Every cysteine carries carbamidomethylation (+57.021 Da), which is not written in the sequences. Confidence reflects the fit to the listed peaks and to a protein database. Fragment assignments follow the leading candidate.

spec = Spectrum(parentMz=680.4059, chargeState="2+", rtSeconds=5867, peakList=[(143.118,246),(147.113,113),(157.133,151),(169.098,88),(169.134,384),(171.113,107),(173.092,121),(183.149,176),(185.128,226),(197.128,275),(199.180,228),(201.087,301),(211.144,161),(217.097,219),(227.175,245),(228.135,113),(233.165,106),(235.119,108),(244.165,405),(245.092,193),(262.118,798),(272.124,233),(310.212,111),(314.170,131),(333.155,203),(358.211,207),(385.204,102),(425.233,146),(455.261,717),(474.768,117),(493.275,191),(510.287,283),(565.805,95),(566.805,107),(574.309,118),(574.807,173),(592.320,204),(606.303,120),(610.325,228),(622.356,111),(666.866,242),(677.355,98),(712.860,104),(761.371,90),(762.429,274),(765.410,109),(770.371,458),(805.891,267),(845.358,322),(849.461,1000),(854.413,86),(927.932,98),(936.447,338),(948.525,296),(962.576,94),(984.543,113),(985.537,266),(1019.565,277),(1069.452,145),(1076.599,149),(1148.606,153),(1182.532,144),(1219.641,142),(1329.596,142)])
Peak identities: 147.11 is y1; 622.36 is y5; 962.58 is y8; 171.11 is b2; 143.12 is a2
What it could be:
  GILNLNIYNVVK (confidence 90%)
Mods: none; Molecular formula: C63H106N16O17; Calculated mass: 1358.7922 Da; Share of listed intensity explained: 5%; Bonds covered: 4 of 11; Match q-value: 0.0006; Precursor neutral mass: 1358.797 Da; Order not fixed by the main ion series: G1-I2, L3-N4, L5-I7, Y8-V11
Likely interfering peptide: FNAPLFLSHPHFYNADPVLAEAVSGLHPNPK (5+), giving 244.17 is y2; 262.12 is b2; 333.16 is b3; 358.21 is y3; 455.26 is y4; 592.32 is y5; 762.43 is y7; 849.46 is y8; 948.53 is y9; 1019.57 is y10; 1148.61 is y11; 1219.64 is y12

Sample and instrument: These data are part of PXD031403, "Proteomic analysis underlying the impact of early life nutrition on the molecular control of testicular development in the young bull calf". Species of origin: Bos taurus. enzyme=trypsin. Peptides were fragmented with HCD and the spectra were recorded on Q Exactive.